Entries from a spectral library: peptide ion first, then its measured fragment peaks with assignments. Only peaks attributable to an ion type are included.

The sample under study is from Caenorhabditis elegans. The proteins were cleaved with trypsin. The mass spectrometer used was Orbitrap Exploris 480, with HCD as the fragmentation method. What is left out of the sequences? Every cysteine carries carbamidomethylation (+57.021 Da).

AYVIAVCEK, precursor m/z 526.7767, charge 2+
	[129.102,135] (y_1-H2O)
	[130.086,34] (y_1-NH3)
	[133.042,47] (immonium C(cam))
	[136.075,644] (immonium Y)
	[147.112,76] (y_1)
	[185.128,41] (internal IA)
	[185.163,177] (internal VI-CO)
	[207.112,1000] (a_2)
	[213.158,73] (internal VI)
	[235.107,857] (b_2)
	[258.143,35] (y_2-H2O)
	[276.155,86] (y_2)
	[284.196,83] (internal VIA)
	[290.079,55] (internal CE)
	[331.143,39] (internal AVC)
	[334.174,195] (b_3)
	[418.173,37] (y_3-H2O)
	[436.184,361] (y_3)
	[444.226,36] (internal IAVC)
	[535.251,240] (y_4)
	[606.288,645] (y_5)
	[719.372,705] (y_6)
	[818.441,420] (y_7)
Match confidence: 0.99

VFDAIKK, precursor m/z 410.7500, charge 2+
	[120.080,1000] (immonium F)
	[129.102,946] (y_1-H2O)
	[130.086,182] (y_1-NH3)
	[147.113,332] (y_1)
	[219.148,816] (a_2)
	[247.144,166] (b_2)
	[275.207,289] (y_2)
	[334.141,99] (internal FDA)
	[361.214,158] (y_6(2+))
	[388.294,81] (y_3)
	[459.327,237] (y_4)
	[546.285,87] (b_5)
	[574.354,889] (y_5)
	[721.425,650] (y_6)
Match confidence: 0.99